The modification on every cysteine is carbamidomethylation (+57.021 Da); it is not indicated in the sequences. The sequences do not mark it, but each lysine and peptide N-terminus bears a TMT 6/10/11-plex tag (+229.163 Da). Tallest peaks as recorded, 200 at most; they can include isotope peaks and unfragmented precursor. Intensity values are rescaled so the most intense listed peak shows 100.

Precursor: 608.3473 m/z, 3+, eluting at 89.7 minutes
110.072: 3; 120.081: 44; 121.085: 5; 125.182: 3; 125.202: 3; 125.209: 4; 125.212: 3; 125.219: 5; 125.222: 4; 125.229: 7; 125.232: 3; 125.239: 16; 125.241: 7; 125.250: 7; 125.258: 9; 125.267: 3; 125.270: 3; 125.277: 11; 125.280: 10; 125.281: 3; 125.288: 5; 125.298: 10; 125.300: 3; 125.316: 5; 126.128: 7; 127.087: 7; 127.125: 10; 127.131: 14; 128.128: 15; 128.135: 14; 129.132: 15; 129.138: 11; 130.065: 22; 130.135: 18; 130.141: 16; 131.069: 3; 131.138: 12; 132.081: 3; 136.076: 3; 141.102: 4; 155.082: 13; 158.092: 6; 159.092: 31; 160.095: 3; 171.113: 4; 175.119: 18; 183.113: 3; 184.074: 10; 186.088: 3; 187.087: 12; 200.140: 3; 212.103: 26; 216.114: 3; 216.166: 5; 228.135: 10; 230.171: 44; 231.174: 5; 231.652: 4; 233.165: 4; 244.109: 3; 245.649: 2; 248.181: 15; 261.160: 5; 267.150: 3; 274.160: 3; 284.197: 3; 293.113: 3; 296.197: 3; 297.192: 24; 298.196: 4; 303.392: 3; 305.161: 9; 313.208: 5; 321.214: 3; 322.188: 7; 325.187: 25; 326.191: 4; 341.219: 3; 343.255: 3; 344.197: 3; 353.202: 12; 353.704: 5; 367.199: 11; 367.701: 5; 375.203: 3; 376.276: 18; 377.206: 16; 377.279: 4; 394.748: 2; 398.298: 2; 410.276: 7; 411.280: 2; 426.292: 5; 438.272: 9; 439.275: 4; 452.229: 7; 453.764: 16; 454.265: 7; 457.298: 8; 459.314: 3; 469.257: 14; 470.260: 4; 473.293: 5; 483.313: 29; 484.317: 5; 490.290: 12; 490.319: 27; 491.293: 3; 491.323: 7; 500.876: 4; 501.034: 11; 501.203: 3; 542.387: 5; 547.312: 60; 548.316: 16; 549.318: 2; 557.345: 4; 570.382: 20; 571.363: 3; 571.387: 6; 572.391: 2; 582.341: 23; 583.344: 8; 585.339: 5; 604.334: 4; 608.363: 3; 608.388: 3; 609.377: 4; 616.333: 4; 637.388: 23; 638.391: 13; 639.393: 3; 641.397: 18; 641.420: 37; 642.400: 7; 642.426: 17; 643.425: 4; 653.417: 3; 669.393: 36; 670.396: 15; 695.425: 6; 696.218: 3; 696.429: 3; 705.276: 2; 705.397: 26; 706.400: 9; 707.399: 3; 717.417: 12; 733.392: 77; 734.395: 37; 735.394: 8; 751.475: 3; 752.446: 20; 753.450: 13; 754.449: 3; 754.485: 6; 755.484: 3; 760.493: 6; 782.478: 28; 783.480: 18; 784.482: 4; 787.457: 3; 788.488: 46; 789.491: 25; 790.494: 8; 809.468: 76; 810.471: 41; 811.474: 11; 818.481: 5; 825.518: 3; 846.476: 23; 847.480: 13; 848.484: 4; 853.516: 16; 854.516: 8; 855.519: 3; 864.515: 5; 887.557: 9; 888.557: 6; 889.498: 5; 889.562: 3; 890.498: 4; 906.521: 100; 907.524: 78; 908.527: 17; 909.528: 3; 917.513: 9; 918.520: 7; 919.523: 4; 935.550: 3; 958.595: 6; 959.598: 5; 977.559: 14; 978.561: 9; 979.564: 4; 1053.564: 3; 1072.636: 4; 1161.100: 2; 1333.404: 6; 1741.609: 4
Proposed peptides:
- M[Oxidation]LGWLAPGGLLFFR: firm, 99%
PTMs: oxidation on M1
Chemical formula: C86[13C]4H136N19[15N]O18S
Calculated monoisotopic mass: 1822.0167 Da
Error: +1.9 ppm
Cleavages seen: 13 of 13
Observed mass: 1822.020 Da
Fragment assignments:
120.08  immonium F
121.09  immonium F 13C
126.13  reporter
127.09  internal PG-CO
127.13  reporter
127.13  reporter
128.13  reporter
128.14  reporter
129.13  reporter
129.14  reporter
130.14  reporter
130.14  reporter
131.14  reporter
155.08  internal PG
158.09  y1-NH3
159.09  immonium W
160.10  immonium W 13C
171.11  internal LG
175.12  y1
212.10  internal PGG
216.11  internal GW-CO
228.14  internal GGL
230.17  cleaved tag
231.17  cleaved tag 13C
233.17  internal LF-CO
244.11  internal GW
261.16  internal LF
284.20  internal GLL
305.16  y2-NH3
322.19  y2
325.19  internal PGGL
326.19  internal PGGL 13C
341.22  internal GGLL
377.21  b1
426.29  b2-CH4SO
438.27  internal PGGLL
439.28  internal PGGLL 13C
452.23  y3-NH3
453.76  y8++
454.27  y8++ 13C
469.26  y3
470.26  y3 13C
483.31  b3-CH4SO
484.32  b3-CH4SO 13C
490.29  b2
491.29  b2 13C
547.31  b3
548.32  b3 13C
549.32  b3 13C2
582.34  y4
583.34  y4 13C
585.34  internal PGGLLF
669.39  b4-CH4SO
670.40  b4-CH4SO 13C
695.43  y5
696.43  y5 13C
705.40  a4
706.40  a4 13C
707.40  a4 13C2
733.39  b4
734.40  b4 13C
735.39  b4 13C2
752.45  y6
753.45  y6 13C
754.45  y6 13C2
782.48  b5-CH4SO
783.48  b5-CH4SO 13C
784.48  b5-CH4SO 13C2
809.47  y7
810.47  y7 13C
811.47  y7 13C2
818.48  a5
846.48  b5
847.48  b5 13C
848.48  b5 13C2
853.52  b6-CH4SO
854.52  b6-CH4SO 13C
855.52  b6-CH4SO 13C2
889.50  y8-NH3
890.50  y8-NH3 13C
906.52  y8
907.52  y8 13C
908.53  y8 13C2
909.53  y8 13C3
917.51  b6
918.52  b6 13C
919.52  b6 13C2
977.56  y9
978.56  y9 13C
979.56  y9 13C2
Likely also present: LNLAFVANLFNK (3+), giving y1 376.28, b2 457.30, y2 490.32, b3 570.38, y3 637.39, b4 641.42, b5 788.49, y5 864.52, b6 887.56, y6 935.55, b7 958.60, b8 1072.64

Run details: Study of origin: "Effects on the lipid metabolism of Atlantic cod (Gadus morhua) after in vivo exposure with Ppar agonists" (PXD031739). Organism: Gadus morhua. Sample conditions: material: liver. Protease for the digest: trypsin. Which instrument and fragmentation? Q Exactive and HCD.